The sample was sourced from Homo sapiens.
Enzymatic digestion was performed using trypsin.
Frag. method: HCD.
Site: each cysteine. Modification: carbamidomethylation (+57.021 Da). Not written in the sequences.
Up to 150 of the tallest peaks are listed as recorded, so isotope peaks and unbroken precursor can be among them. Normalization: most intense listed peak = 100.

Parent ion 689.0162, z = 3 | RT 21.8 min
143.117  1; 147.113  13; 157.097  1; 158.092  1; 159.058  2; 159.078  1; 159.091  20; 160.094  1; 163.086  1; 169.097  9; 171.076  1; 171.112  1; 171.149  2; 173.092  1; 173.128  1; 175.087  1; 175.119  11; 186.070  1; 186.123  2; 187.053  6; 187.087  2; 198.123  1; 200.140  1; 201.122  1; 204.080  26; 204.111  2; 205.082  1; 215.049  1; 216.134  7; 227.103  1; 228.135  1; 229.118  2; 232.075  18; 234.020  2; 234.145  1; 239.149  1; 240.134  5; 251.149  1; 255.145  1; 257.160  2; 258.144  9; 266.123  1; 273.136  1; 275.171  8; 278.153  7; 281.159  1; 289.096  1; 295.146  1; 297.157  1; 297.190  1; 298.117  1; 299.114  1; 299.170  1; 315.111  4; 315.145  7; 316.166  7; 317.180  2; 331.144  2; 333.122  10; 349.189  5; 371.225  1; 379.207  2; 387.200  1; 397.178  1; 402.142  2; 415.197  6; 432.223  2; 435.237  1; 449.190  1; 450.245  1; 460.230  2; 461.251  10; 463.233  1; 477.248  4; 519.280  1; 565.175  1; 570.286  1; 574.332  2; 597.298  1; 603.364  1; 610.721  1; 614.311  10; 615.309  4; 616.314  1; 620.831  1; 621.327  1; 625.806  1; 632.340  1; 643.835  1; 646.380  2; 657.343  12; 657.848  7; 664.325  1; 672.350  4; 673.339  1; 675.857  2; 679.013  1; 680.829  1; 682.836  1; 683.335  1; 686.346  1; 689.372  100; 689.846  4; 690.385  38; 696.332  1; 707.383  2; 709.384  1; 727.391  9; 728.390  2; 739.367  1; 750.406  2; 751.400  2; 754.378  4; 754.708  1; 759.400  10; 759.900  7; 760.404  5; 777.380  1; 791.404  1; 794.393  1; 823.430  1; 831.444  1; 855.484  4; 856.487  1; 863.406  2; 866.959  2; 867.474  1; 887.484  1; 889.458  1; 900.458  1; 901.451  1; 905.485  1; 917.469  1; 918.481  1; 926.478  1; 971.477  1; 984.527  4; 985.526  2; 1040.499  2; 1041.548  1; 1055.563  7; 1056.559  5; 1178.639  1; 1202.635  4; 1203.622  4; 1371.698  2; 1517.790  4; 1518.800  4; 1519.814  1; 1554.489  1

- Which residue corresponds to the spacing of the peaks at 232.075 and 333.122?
  The spacing of 101.047 matches threonine (T), whose residue mass is 101.048.

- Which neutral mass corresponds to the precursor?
  Using (m/z − 1.00728) × 3, the mass is 2064.027 Da.

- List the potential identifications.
  CATSKPAFFAEKLHQAMK
Reliability: very high, 99%

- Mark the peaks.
  147.113 y1; 169.097 int PA; 173.092 int AT; 198.123 int SK-H2O; 204.080 a2; 205.082 a2 13C; 216.134 int SK; 232.075 b2; 240.134 int EK-H2O; 251.149 int LH; 258.144 int EK; 266.123 int HQ; 278.153 y2; 295.146 int FF; 297.190 int KPA; 299.170 int TSK-H2O; 315.111 b3-H2O; 316.166 int PAF; 317.180 int TSK; 331.144 int QAM; 333.122 b3; 349.189 y3; 371.225 int EKL; 379.207 int LHQ; 402.142 b4-H2O; 450.245 int LHQA; 463.233 int PAFF; 477.248 y4; 519.280 y9-H2O++; 614.311 y5; 615.309 y5 13C; 616.314 y5 13C2; 727.391 y6; 728.390 y6 13C; 759.400 y13++; 759.900 y13++ 13C; 760.404 y13++ 13C2; 855.484 y7; 856.487 y7 13C; 863.406 b8; 866.959 y15++; 984.527 y8; 985.526 y8 13C; 1055.563 y9; 1056.559 y9 13C; 1202.635 y10; 1517.790 y13; 1518.800 y13 13C; 1519.814 y13 13C2

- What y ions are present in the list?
  y1, y2, y3, y4, y5, y6, y7, y8, y9, y10, y13 and y15.

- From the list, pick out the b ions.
  b2, b3 and b8.

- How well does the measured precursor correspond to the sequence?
  Calculation gives m/z 689.0168, hence an error of -0.8 ppm.

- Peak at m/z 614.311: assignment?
  Peak at m/z 614.311, assigned y5: the last 5 residues (HQAMK), charge 1+.